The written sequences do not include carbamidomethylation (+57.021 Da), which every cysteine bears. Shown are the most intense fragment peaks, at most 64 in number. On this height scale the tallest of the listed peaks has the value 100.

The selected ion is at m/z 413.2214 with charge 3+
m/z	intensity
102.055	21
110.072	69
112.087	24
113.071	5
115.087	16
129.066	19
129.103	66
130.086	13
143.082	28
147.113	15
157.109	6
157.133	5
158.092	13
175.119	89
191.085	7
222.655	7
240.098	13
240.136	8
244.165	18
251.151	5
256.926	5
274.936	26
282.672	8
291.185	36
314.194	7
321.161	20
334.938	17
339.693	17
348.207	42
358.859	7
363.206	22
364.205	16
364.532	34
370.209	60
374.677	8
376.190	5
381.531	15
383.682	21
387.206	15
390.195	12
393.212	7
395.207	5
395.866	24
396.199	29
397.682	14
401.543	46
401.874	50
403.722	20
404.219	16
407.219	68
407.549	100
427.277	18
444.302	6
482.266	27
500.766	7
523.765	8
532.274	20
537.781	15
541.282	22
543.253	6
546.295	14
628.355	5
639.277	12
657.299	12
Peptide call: EQRENHLRR
Estimated confidence: confident
Mods: none | Error: -1.0 ppm | Backbone bonds with an ion: 5 of 8 | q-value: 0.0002 | Protein match: Periplakin (PPL, O60437) | Taxon: Homo sapiens | Order taken from the database: Q2-E4, L7-R8
Identified fragments: 102.055 = a1, 110.072 = imm(H), 112.087 = imm(R-NH3), 157.109 = y1-H2O, 158.092 = y1-NH3, 175.119 = y1, 222.655 = y3++, 240.098 = b2-H2O, 251.151 = internal HL, 282.672 = y4-NH3++, 291.185 = y4++, 314.194 = y2-NH3, 339.693 = y5-NH3++, 348.207 = y5++, 370.209 = y8+++, 396.199 = b3-H2O, 397.682 = b6++, 403.722 = y6-H2O++, 404.219 = y6-NH3++, 407.219 = prec-H2O+++, 407.549 = prec-NH3+++, 427.277 = y3-NH3, 444.302 = y3, 482.266 = y7-NH3++, 523.765 = b8-NH3++, 532.274 = b8++, 543.253 = b4, 546.295 = y8-NH3++, 657.299 = b5

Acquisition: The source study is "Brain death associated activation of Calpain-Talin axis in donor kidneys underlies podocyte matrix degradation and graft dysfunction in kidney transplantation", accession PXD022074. Source species: Homo sapiens. Sample details: run type: fraction series; material: kidney cortex biopsy, pooled; fraction: gel slice 05. Protein digestion was performed with trypsin. The data come from Q Exactive HF.